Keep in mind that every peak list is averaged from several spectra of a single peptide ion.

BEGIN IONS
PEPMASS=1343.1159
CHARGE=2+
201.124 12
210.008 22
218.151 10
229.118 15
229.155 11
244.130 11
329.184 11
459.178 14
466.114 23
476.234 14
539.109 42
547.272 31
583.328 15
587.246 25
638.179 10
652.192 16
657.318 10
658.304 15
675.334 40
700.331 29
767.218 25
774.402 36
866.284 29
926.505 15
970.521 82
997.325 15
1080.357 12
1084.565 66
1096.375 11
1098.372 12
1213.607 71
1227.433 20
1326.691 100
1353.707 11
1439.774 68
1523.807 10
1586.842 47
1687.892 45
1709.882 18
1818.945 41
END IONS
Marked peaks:
* 201.124 = a2
* 218.151 = y2
* 229.118 = b2
* 329.184 = y3-H2O
* 476.234 = y4
* 547.272 = y5
* 657.318 = y6-H2O
* 658.304 = y6-NH3
* 675.334 = y6
* 774.402 = y7
* 970.521 = y9
* 1084.565 = y10
* 1213.607 = y11
* 1326.691 = y12
* 1439.774 = y13
* 1586.842 = y14
* 1687.892 = y15
* 1818.945 = y16
Plausible peptides: {"DLC(cys)W(ox)DVMTFIIENPVVQAEEAK": "60%", "DLC(cys)WDVM(ox)TFIIENPVVQAEEAK": "35%"}
Protein match: GTPase ObgE/CgtA (obgE, P42641)
Taxon: Escherichia coli

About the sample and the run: Derived from Escherichia coli. Ions fragmented via HCD.